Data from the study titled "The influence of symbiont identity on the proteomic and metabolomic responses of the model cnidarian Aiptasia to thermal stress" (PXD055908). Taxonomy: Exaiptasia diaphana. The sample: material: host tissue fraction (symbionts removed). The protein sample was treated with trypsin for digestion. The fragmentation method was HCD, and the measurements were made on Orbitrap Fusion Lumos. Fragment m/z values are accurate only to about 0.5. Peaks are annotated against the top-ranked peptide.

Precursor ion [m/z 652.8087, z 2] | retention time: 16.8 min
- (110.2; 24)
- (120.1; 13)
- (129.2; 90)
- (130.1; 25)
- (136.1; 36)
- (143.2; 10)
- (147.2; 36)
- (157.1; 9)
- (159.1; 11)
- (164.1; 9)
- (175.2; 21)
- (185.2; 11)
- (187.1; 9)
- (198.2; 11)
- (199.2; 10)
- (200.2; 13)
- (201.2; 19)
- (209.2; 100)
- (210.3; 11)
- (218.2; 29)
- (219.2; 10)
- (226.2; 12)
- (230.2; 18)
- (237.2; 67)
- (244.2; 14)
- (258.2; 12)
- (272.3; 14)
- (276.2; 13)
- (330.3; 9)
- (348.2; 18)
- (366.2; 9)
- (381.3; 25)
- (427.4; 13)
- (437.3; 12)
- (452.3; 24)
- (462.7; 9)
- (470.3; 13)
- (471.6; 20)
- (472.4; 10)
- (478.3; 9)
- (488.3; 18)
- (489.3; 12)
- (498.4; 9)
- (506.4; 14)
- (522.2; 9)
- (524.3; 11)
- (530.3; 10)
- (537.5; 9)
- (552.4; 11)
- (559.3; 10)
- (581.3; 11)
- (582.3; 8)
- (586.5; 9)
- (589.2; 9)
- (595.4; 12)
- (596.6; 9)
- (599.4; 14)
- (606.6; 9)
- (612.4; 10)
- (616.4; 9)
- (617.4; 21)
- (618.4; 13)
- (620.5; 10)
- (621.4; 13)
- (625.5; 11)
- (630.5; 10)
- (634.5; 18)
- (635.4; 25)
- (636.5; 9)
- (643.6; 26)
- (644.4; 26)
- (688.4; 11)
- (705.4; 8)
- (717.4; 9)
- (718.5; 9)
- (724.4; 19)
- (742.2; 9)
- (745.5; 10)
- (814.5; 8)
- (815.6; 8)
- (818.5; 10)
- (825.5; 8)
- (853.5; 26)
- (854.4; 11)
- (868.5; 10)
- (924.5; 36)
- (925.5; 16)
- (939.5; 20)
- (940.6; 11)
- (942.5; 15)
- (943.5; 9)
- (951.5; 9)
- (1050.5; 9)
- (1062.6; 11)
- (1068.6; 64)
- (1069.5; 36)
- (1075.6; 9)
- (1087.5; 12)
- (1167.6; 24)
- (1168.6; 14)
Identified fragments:
* 209.2 = a2
* 129.2 = y1-H2O
* 237.2 = b2
* 1068.6 = y10
* 1069.5 = y10+i
* 924.5 = b9
* 147.2 = y1
* 136.1 = imm Y
* 218.2 = y2
* 853.5 = b8
* 635.4 = b6-H2O or y6-NH3
* 381.3 = y3
* 1167.6 = y11
* 452.3 = y4
* 939.5 = y9
* 201.2 = y2-NH3
* 724.4 = b7
* 348.2 = b3-H2O
* 925.5 = b9+i
* 1168.6 = y11+i
* 506.4 = b5-H2O
* 470.3 = y9(2+)
* 200.2 = y2-H2O
* 437.3 = b4
* 1087.5 = b10
* 581.3 = y5
* 940.6 = y9+i
* 524.3 = b5
* 854.4 = b8+i
* 868.5 = y8
* 366.2 = b3
* 1050.5 = y10-H2O
Candidates, best first:
1. HVEASEAEAYAK [99%]
PTMs: none | Elemental formula: C56H85N15O21 | Precursor error: -1.2 ppm | Bond coverage: 10 of 11 | Measured neutral mass: 1303.603 Da | Order not shown by the fragments: E6-A7